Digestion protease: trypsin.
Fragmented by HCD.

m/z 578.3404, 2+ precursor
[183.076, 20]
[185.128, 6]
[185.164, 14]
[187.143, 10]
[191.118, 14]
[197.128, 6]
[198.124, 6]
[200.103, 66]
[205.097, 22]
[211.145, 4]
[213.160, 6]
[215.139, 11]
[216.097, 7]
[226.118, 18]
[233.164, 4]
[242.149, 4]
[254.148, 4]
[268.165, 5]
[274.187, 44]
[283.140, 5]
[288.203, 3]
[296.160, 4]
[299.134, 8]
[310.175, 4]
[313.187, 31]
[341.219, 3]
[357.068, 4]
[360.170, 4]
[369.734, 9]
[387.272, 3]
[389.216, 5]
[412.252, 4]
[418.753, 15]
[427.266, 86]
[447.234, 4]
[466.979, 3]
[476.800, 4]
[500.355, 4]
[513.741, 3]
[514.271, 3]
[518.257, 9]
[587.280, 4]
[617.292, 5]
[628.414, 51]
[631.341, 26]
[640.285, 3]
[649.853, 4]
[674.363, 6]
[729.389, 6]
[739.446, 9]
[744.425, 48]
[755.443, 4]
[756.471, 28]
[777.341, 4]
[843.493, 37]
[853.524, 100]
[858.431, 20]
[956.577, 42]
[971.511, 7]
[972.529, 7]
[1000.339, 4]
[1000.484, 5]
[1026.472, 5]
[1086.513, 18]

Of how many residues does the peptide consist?
Peptide length = 10 residues.

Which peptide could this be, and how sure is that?
AQLVILEDVR
Match probability: 0.99

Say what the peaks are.
183.08 [b2-NH3], 200.10 [b2], 274.19 [y2], 296.16 [b3-NH3], 313.19 [b3], 341.22 [QLV internal], 389.22 [y3], 412.25 [b4], 518.26 [y4], 631.34 [y5], 744.43 [y6], 843.49 [y7], 956.58 [y8]

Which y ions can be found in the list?
y2, y3, y4, y5, y6, y7 and y8.